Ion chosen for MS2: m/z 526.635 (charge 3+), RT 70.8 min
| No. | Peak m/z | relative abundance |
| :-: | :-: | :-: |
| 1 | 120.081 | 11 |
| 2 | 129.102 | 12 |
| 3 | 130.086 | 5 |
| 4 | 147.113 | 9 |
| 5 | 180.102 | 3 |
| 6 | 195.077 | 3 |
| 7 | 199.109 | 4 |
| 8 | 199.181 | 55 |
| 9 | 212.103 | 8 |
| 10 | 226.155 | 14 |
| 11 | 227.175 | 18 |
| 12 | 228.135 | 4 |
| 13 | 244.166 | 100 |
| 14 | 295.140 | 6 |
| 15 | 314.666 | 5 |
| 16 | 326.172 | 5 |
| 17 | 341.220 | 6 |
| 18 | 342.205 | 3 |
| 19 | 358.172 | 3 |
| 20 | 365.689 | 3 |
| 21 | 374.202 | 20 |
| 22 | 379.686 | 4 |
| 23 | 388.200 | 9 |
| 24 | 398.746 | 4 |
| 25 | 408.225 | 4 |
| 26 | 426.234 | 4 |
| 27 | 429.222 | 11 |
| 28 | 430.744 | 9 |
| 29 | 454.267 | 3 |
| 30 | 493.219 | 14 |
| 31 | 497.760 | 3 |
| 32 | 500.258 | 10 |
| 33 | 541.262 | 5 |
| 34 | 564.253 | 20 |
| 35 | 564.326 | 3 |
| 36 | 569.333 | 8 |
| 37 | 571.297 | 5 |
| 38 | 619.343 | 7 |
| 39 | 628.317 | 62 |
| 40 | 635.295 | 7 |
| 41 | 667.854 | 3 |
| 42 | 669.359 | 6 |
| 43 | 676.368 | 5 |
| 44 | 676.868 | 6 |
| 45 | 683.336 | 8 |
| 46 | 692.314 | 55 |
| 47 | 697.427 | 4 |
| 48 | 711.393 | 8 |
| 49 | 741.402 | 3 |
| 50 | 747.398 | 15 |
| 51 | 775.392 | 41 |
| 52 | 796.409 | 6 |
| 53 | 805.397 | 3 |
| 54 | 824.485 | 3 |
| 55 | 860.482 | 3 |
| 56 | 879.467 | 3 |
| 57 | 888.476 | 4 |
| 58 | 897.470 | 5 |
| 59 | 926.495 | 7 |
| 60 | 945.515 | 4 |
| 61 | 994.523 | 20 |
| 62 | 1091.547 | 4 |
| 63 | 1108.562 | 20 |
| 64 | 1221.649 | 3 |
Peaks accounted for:
mz,ion
244.166,y2
199.181,a2
227.175,b2
226.155,y2-H2O
129.102,y1-H2O
147.113,y1
569.333,y5
619.343,y11++
926.495,y8
669.359,int PTINDK
676.868,y12++ 13C
341.220,b3
676.368,y12++
326.172,int PID
541.262,int PTIND
130.086,y1-NH3
697.427,y6
426.234,int INPT
454.267,y4-H2O
358.172,int NDK
667.854,y12-NH3++
180.102,y3++
Matches:
* IINPTINDKPIDPK [99%]
Calculated monoisotopic mass: 1576.8825 Da
Explained intensity: 40%
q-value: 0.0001
Protein: Bifunctional metallophosphatase/5'-nucleotidase (F7218_01840, A0A7K1NYW2)
Precursor neutral mass: 1576.883 Da
Residues whose order the peaks leave open: P4-I6, N7-D8, P10-I11
Probable second peptide in the scan: LM[Oxidation]RPNFIGAAGM[Oxidation]NR, 3+, precursor 527.27. Ions: y4 493.219, y5 564.253, y6 635.295, y7 692.314, b6 775.392, y8 805.397, b7 888.476

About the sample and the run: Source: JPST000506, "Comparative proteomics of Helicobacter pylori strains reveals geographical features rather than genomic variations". The digest was prepared with trypsin.